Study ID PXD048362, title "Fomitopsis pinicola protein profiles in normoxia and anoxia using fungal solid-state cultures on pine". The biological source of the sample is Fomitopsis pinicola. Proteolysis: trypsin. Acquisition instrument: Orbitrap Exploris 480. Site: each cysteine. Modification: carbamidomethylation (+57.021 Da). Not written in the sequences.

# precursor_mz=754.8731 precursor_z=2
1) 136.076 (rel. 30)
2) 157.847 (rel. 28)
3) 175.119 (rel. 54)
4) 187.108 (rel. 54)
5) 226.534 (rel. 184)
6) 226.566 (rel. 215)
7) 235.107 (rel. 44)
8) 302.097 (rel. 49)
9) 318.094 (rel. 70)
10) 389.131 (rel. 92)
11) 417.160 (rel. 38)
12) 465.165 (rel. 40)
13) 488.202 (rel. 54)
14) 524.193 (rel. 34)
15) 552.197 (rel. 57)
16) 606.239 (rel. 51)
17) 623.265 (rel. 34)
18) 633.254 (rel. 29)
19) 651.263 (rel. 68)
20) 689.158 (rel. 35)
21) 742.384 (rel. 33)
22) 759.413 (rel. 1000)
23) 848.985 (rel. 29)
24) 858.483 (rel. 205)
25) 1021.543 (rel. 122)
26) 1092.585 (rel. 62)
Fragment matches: 175.119 = y1 | 759.413 = y7 | 858.483 = y8 | 1021.543 = y9 | 1092.585 = y10 | 187.108 = b2 | 417.160 = b4 | 488.202 = b5 | 651.263 = b6 | 742.384 = y7-NH3 | 633.254 = b6-H2O | 623.265 = a6 | 235.107 = internal AY | 302.097 = internal DDA | 318.094 = internal SDD | 389.131 = internal SDDA | 465.165 = internal DDAY | 136.076 = immonium Y
Rank 1: VSDDAYVPGGPIYR [probable]
Mods: none
Theoretical neutral mass: 1507.7307 Da
Error: +0.6 ppm
Intensity explained: 77%
Bond coverage: 6 of 13
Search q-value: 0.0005
From protein: Succinate dehydrogenase [ubiquinone] cytochrome b small subunit (FOMPIDRAFT_1037709, S8FHQ6)
Protein positions: 34-47
Neutral mass: 1507.732 Da
Termini: one end was not made by the enzyme
Order taken from the database: V1-S2, P8-Y13